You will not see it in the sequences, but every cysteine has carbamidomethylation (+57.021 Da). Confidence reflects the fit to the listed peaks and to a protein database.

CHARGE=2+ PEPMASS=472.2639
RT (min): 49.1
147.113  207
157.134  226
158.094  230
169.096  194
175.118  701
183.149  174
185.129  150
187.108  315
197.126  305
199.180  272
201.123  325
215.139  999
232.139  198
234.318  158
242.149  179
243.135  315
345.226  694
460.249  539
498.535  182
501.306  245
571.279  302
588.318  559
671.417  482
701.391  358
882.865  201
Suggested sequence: ELLQDLGR
Probability: 0.99
Chemical formula: C40H70N12O14 | Monoisotopic mass: 942.5134 Da | Error: -0.2 ppm | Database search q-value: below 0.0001 | Source protein: RNA polymerase sigma factor SigA (sigA, P9WGI1) | Species: Mycobacterium tuberculosis | Neutral mass: 942.513 Da | Order not shown by the fragments: E1-L2
Matched peaks: 158.09 y1-NH3; 175.12 y1; 215.14 a2; 232.14 y2; 242.15 LQ internal; 243.14 b2; 345.23 y3; 460.25 y4; 571.28 y5-NH3; 588.32 y5; 701.39 y6

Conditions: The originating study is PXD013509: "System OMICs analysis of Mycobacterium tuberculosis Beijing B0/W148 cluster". The sample was prepared from Mycobacterium tuberculosis. Cells grown statically in Middlebrook 7H9 with OADC, bead-beating lysis, SDS/DTT, 1D SDS-PAGE, in-gel trypsin digestion (fractionated or total load), C18 cleanup; nano-LC C18 with Q Exactive HF, data-dependent top-25 HCD. Experimental condition: material: cells; medium: Middlebrook 7H9 with OADC; extract: whole-cell lysate, in-gel trypsin digest. Proteins were digested with trypsin.